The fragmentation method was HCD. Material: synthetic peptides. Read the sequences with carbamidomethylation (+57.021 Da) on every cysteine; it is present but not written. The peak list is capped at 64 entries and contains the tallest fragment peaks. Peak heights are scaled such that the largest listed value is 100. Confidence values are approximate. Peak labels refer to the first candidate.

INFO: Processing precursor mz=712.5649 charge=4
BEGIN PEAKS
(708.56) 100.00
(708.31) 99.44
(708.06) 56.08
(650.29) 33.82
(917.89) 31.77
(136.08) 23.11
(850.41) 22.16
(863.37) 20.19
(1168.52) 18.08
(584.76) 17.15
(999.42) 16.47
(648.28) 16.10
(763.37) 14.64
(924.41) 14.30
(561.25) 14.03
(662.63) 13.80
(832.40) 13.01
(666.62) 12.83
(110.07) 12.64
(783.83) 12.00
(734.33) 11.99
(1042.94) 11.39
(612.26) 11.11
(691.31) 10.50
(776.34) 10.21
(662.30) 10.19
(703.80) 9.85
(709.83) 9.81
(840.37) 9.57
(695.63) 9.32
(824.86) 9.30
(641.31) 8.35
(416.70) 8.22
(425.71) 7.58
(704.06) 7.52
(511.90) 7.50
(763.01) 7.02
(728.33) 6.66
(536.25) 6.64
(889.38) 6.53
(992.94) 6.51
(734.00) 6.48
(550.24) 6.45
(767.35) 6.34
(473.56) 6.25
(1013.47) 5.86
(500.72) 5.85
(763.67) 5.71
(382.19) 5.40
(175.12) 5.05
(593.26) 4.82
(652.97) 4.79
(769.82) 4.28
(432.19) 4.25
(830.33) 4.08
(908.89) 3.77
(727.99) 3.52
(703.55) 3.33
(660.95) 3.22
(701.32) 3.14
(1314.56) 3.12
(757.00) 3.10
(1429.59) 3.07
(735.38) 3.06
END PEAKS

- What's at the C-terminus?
  Residue: arginine (R).

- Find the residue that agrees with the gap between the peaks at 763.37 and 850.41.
  The match is serine (S): gap 87.04, residue mass 87.03.

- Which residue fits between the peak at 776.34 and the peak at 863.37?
  Between the peaks lies a gap of 87.03, matching serine (S), for which the residue mass is 87.03.

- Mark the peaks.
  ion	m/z
y_1 +R	175.12
y_4 +PCE	561.25
y_5 +S	648.28
y_6 +Q	776.34
y_7 +S	863.37
y_7(2+)	432.19
y_8(2+) +H	500.72
y_10 +PA	1168.52
y_10(2+)	584.76
y_11(2+) +I	641.31
y_12(2+) +H	709.83
y_12(3+)	473.56
y_13(2+) +D	767.35
y_13(3+)	511.90
y_14(2+) +D	824.86
y_14(3+)	550.24
y_15(2+) +E	889.38
y_15(3+)	593.26
y_16(2+) +G	917.89
y_16(3+)	612.26
y_17(2+) +Y	999.42
y_17(3+)	666.62
y_18(2+) +S	1042.94
y_18(3+)	695.63
b_4	536.25
b_5 +N	650.29
b_6 +L	763.37
b_6(2+)	382.19
b_7 +S	850.41
b_7(2+)	425.71
b_8 +Y	1013.47
b_11 +GED	1314.56
b_12 +D	1429.59
b_13(2+) +H	783.83
b_14(2+) +I	840.37
b_16(2+) +PA	924.41
b_17(2+) +H	992.94
b_17(3+)	662.30
b_18(3+) +S	691.31
b_19(3+) +Q	734.00
b_20(3+) +S	763.01
y_12-NH3(2+)	701.32
y_16-H2O(2+)	908.89
b_7-H2O	832.40
b_7-H2O(2+)	416.70
a_6	735.38
prec-H2O(4+)	708.06
prec-NH3(4+)	708.31
imm. H	110.07
imm. Y	136.08
b_17(3+)+i	662.63
prec-NH3(4+)+i	708.56
b_19(3+)+i	734.33

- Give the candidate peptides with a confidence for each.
    RYSENLSYGEDDHIPAHSQSPCER: almost certain

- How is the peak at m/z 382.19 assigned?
  The peak at m/z 382.19 is assigned to b_6(2+), which represents the first 6 residues (RYSENL), charge 2+.

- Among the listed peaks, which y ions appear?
  y1, y4, y5, y6, y7, y8, y10, y11, y12, y13, y14, y15, y16, y17 and y18.